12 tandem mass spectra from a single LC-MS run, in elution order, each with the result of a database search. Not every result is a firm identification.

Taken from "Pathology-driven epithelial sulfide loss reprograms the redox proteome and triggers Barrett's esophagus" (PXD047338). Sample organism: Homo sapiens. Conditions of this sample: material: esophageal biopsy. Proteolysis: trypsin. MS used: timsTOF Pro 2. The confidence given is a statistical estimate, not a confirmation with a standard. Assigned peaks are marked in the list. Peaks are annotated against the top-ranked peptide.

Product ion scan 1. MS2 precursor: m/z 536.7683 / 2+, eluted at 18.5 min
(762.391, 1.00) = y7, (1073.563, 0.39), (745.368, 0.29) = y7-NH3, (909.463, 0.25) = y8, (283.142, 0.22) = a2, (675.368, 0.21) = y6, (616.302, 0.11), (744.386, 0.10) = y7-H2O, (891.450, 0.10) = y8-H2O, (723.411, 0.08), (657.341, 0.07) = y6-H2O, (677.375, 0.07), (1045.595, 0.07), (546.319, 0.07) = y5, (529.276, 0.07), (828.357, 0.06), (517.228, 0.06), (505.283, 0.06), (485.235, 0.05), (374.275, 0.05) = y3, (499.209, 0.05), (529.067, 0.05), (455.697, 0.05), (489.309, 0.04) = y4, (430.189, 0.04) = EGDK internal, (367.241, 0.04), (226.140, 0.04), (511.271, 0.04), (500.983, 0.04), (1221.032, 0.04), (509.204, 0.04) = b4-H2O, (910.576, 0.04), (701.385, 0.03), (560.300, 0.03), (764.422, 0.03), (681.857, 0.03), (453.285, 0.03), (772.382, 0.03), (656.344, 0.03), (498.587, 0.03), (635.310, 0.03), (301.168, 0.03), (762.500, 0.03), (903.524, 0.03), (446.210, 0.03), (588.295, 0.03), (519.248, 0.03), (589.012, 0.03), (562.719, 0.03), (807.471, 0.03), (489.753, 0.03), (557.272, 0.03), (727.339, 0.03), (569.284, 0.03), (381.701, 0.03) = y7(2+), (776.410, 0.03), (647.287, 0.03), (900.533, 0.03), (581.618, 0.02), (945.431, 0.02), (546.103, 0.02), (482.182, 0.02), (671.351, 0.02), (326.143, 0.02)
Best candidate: YFSEGDKVK
Posterior probability: 99%
Chemical formula: C49H73N11O16
Intensity explained: 53%
Cleavages seen: 6 of 8

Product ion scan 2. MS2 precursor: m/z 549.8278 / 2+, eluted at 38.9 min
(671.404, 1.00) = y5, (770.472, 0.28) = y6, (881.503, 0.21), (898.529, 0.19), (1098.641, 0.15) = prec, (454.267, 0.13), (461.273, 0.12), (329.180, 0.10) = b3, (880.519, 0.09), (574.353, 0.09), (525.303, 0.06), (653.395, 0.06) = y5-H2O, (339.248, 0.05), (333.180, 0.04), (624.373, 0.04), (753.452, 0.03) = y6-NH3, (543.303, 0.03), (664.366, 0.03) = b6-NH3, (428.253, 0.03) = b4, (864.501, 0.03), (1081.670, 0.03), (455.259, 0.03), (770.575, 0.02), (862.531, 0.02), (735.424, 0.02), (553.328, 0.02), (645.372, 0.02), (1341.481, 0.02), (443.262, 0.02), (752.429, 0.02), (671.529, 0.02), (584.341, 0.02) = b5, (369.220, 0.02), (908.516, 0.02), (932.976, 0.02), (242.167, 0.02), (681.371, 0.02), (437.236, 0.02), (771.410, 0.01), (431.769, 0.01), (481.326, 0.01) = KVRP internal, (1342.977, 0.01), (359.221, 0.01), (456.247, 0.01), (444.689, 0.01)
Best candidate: EAKVRPSRR
Posterior probability: 65%
Other possibilities: anything else, probability 35%

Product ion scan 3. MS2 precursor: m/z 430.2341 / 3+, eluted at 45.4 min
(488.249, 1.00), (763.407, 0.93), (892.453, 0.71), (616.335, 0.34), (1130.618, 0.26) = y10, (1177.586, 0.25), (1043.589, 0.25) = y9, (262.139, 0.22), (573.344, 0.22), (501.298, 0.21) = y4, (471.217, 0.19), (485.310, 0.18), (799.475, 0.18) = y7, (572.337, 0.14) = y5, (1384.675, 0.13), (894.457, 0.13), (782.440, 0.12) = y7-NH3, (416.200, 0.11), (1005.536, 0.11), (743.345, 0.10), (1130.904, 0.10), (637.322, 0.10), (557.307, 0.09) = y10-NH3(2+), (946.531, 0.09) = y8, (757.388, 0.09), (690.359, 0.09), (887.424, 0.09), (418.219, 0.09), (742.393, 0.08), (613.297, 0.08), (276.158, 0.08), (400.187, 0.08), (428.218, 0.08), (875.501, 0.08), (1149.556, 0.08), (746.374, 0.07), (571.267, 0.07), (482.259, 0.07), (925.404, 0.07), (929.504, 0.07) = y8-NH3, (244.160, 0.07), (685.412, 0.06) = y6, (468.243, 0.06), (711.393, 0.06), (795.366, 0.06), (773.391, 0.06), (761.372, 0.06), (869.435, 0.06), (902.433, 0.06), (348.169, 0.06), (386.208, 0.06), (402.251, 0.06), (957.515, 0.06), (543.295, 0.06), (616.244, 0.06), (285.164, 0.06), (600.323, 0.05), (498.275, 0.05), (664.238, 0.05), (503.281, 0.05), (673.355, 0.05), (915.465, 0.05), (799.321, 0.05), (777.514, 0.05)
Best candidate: SASPFNLAEKPK
Posterior probability: 99%
Chemical formula: C58H93N15O18
Intensity explained: 17%
Cleavages seen: 7 of 11

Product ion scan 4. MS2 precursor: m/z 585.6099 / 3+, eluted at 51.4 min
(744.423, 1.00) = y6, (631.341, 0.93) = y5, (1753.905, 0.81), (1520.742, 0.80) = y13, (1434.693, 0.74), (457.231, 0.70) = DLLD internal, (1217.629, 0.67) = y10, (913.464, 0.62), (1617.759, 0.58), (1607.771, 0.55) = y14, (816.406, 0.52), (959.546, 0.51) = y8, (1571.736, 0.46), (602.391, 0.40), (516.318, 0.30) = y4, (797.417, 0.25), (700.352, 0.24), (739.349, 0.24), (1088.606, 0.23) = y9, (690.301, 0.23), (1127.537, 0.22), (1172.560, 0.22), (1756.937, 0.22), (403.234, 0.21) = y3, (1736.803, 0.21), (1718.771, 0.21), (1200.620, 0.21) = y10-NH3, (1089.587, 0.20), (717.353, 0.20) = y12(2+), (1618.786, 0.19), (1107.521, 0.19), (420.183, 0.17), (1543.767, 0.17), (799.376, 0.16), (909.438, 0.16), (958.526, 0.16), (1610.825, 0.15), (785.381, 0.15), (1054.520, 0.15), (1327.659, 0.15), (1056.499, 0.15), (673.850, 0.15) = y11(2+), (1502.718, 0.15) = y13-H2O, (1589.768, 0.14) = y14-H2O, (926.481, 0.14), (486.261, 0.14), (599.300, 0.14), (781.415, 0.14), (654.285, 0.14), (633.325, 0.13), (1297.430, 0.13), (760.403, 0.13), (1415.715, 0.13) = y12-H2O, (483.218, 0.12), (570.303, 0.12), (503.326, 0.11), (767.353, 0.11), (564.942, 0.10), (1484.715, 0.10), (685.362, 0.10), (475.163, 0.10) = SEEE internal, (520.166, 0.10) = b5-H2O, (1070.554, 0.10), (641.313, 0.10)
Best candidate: M[+15.9949]SSSEEESKIDLLDR
Posterior probability: 99%
Chemical formula: C70H119N19O31S
Intensity explained: 41%
Cleavages seen: 11 of 14

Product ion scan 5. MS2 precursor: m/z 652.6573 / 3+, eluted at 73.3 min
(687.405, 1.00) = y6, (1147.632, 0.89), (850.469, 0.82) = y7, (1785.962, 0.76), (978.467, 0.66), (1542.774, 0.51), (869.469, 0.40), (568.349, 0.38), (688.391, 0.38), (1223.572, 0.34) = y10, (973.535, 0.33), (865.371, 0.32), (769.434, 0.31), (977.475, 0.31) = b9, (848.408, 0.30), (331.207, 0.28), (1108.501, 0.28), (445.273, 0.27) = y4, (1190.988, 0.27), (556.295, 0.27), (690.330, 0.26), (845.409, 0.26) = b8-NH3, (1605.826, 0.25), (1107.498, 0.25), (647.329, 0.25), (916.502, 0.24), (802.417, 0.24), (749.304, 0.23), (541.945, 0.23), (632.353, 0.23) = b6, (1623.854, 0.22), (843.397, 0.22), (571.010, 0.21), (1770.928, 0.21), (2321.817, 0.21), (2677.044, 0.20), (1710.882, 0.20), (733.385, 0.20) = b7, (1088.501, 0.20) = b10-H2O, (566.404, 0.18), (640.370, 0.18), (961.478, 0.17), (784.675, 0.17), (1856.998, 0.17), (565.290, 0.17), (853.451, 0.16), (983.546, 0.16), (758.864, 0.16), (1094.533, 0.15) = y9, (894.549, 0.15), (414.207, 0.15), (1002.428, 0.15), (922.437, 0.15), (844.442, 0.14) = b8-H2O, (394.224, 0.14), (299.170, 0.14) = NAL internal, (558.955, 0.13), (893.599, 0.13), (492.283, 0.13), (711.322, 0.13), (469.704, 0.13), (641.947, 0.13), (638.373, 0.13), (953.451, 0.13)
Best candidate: LNGHPITEDEYLENALK
Posterior probability: 90%
Chemical formula: C86H134N22O30
Intensity explained: 24%
Cleavages seen: 7 of 16

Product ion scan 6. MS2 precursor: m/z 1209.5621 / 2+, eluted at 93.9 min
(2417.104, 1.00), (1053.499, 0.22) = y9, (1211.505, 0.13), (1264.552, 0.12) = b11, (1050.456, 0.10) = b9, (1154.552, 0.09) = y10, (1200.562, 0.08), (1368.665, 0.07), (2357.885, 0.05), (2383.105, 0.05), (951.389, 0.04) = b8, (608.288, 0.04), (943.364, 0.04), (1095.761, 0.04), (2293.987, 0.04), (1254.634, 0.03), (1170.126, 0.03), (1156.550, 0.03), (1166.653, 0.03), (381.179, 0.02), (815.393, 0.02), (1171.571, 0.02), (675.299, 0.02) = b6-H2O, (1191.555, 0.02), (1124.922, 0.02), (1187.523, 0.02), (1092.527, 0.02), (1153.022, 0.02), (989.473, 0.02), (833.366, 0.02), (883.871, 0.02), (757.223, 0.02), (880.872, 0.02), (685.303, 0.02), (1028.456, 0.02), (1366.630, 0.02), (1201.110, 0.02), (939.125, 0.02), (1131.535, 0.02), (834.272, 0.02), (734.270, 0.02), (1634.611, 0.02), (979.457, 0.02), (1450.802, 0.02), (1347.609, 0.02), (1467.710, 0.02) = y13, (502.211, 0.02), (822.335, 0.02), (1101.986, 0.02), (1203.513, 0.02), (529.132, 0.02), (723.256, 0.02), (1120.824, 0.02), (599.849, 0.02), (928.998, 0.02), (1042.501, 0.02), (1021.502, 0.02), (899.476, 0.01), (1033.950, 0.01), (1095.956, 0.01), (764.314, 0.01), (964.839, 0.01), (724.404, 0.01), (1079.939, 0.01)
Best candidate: VEFETSEEVDVTPTFDTM[+15.9949]GLR
Posterior probability: 60%
Other possibilities: anything else, probability 40%

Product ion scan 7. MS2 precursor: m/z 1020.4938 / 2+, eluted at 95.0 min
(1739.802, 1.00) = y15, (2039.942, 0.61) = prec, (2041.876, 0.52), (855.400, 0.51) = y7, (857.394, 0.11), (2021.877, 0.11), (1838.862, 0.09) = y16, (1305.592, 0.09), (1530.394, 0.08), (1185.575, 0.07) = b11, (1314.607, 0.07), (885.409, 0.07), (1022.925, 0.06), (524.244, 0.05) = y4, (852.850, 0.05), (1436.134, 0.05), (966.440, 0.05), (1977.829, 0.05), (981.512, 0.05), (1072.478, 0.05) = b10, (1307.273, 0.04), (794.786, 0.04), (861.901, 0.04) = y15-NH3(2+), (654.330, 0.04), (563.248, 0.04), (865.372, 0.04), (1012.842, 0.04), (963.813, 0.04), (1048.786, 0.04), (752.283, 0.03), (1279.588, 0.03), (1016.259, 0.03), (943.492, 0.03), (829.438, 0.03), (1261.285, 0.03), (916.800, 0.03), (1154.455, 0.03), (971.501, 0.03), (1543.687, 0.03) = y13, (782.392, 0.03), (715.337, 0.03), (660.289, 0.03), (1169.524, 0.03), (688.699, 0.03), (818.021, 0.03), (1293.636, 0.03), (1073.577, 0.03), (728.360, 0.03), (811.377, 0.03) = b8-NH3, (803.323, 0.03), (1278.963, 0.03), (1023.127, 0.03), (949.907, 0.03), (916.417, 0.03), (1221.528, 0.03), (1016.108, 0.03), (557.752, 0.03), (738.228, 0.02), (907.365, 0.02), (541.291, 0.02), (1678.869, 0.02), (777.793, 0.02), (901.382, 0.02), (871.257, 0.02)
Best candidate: SNVPVETTDEIPFSFSDR
Posterior probability: 90%
Chemical formula: C89H134N22O33
Intensity explained: 49%
Cleavages seen: 6 of 17

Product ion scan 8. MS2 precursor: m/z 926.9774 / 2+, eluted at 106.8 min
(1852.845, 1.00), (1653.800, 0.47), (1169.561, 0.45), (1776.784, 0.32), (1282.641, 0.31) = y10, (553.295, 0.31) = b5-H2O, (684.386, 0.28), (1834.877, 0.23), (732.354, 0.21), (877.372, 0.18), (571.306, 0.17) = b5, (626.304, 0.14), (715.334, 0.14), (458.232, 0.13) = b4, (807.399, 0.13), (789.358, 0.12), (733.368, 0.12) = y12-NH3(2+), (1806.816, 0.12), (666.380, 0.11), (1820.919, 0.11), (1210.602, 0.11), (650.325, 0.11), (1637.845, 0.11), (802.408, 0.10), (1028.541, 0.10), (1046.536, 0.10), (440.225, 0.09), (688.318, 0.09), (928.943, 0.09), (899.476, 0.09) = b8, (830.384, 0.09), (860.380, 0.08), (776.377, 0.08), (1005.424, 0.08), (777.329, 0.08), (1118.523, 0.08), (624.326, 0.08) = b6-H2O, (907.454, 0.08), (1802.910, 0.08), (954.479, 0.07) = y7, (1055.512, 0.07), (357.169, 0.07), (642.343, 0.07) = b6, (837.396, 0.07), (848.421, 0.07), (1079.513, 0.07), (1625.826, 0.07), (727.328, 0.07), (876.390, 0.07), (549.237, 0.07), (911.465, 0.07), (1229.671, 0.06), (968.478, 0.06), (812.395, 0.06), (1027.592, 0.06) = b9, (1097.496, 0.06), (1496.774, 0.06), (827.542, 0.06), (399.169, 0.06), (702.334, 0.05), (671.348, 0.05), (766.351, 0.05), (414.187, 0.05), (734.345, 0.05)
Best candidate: EQISLAEKKMLDYER
Posterior probability: 90%
Chemical formula: C80H133N21O27S
Intensity explained: 17%
Cleavages seen: 5 of 14

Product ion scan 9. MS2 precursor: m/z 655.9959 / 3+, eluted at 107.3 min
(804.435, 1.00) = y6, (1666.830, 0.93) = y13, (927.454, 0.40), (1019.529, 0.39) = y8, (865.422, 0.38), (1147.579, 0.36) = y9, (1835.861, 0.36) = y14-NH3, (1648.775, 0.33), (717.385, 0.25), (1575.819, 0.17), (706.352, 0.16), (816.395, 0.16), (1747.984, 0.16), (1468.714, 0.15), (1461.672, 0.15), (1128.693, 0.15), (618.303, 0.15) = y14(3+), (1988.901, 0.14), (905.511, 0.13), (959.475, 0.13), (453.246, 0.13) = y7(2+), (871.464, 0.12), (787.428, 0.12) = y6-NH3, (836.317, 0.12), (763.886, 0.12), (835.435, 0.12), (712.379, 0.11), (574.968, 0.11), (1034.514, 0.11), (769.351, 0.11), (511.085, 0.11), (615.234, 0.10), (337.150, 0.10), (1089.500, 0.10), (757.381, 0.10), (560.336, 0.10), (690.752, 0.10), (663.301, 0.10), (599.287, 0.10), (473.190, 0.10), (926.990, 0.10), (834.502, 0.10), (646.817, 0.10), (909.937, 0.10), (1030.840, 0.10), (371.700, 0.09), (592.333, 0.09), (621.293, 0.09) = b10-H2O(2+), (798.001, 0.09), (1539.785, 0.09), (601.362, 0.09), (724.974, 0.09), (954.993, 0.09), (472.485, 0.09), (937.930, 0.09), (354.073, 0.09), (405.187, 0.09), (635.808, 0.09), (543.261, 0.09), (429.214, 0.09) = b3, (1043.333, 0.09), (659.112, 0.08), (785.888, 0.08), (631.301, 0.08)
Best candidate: LWEDFKQNTPFLNWK
Posterior probability: 90%
Chemical formula: C95H132N22O24
Intensity explained: 35%
Cleavages seen: 7 of 14

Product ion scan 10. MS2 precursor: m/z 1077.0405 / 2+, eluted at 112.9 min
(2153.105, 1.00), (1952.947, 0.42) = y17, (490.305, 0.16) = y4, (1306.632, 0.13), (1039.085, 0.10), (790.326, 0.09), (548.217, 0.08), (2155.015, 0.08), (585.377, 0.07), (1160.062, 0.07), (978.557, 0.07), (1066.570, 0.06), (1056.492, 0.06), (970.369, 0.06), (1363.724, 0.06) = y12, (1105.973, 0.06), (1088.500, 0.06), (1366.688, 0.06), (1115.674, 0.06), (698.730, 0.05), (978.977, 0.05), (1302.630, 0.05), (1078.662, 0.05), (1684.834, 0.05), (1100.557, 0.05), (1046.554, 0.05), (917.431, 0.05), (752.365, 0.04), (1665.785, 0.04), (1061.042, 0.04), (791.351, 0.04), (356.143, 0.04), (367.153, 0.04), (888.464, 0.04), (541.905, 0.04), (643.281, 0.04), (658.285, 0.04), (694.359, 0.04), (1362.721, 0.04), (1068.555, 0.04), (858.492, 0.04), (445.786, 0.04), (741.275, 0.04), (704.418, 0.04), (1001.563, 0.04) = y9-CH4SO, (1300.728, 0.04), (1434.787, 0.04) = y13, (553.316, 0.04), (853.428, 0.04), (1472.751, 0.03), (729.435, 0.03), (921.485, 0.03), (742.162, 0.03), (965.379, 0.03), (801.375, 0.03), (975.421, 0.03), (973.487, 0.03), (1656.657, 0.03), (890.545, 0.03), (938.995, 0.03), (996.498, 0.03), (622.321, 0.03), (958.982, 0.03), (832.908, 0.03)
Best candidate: VTPEEYAGQITLM[+15.9949]DVPVFK
Posterior probability: 60%
Other possibilities: anything else, probability 40%

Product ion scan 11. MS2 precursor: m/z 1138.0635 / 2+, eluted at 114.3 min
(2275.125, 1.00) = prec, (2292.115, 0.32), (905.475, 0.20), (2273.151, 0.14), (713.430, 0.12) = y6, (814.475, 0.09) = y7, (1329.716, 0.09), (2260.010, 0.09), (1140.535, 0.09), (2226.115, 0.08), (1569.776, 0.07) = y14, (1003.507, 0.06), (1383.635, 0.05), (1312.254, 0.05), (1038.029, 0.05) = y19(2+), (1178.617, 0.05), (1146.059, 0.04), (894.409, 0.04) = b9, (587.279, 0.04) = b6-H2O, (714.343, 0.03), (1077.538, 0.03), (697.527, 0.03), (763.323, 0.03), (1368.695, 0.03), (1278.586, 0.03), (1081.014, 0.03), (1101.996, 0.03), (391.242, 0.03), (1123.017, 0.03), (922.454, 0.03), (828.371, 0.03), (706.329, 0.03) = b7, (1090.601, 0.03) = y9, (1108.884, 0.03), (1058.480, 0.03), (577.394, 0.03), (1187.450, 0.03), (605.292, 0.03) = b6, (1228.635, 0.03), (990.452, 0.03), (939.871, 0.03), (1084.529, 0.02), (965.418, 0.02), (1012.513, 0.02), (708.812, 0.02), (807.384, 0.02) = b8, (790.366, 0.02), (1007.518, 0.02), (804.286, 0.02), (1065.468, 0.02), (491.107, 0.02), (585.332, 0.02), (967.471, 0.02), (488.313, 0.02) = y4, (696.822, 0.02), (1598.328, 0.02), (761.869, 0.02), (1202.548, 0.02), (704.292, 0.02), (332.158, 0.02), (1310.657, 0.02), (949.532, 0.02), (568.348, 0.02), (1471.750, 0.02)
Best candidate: SLAM[+15.9949]SVTTSGFSEFTPQSILR
Posterior probability: 90%
Chemical formula: C99H159N25O34S
Intensity explained: 40%
Cleavages seen: 9 of 20

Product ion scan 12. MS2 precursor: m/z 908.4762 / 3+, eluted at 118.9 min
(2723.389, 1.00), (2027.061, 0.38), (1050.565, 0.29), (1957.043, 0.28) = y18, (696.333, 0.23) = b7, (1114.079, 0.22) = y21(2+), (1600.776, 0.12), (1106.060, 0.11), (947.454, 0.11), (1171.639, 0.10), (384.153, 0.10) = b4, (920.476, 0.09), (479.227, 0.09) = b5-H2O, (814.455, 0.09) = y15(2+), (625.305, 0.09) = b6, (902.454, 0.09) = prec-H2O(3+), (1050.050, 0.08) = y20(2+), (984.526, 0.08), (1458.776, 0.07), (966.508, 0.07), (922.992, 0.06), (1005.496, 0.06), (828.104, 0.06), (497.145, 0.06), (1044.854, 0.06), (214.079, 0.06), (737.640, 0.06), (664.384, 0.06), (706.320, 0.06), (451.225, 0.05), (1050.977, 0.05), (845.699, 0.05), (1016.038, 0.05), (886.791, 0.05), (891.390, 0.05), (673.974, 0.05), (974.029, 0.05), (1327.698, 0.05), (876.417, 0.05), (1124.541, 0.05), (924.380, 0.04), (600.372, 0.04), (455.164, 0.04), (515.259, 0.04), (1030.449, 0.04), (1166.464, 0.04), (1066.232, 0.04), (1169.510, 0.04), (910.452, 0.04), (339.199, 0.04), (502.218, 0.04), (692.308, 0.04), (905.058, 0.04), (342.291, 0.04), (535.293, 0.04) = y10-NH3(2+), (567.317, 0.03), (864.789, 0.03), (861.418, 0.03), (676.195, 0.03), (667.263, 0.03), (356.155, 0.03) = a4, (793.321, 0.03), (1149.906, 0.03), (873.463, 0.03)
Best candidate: [-17.0265]-QNASLQAAITDAEQRGELALKDAQAK
Posterior probability: 60%
Other possibilities: anything else, probability 40%